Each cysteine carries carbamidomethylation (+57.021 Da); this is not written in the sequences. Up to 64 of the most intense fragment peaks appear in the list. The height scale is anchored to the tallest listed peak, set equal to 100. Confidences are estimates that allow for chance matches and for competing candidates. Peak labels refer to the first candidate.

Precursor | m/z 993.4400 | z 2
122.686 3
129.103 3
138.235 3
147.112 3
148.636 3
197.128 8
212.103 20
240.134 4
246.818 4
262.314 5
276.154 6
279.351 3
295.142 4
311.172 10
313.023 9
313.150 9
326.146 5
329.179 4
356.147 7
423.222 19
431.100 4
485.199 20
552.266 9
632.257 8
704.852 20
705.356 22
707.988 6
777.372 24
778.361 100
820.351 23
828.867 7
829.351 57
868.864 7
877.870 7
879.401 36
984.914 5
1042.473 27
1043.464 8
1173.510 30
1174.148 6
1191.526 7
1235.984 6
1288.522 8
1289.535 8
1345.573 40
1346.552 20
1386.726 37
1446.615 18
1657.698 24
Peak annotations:
y6: 778.361
y14^2: 829.351
y11: 1345.573
y7: 879.401
y9: 1173.510
y8: 1042.473
y14: 1657.698
y14-H2O^2: 820.351
int(NP): 212.103
int(PNTGD): 485.199
y3: 423.222
y12: 1446.615
b3-H2O: 311.172
int(TNP): 313.150
y4: 552.266
b2-H2O: 197.128
y10 iso1: 1289.535
int(PEEFQ(deam)): 632.257
y10: 1288.522
y15-NH3^2: 877.870
y2: 276.154
int(NPN): 326.146
parent-NH3^2: 984.914
int(TNP-H2O): 295.142
b3: 329.179
y1-H2O: 129.103
y1: 147.112
Best match: LTNPNTGDMYTPEEFQ(deam)K - confident
Modified residues: deamidation on Q16; Elemental formula: C86H128N20O32S; Calculated mass: 1984.8724 Da; Intensity explained: 70%; Bond coverage: 12 of 16; Protein match: Deubiquitinase OTUD6B (OTUD6B, Q8N6M0); Measured neutral mass: 1984.865 Da; Order not fixed by the main ion series: L1-N3, P4-N5, P12-E13

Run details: The sample comes from Homo sapiens. Ion dissociation was performed by HCD.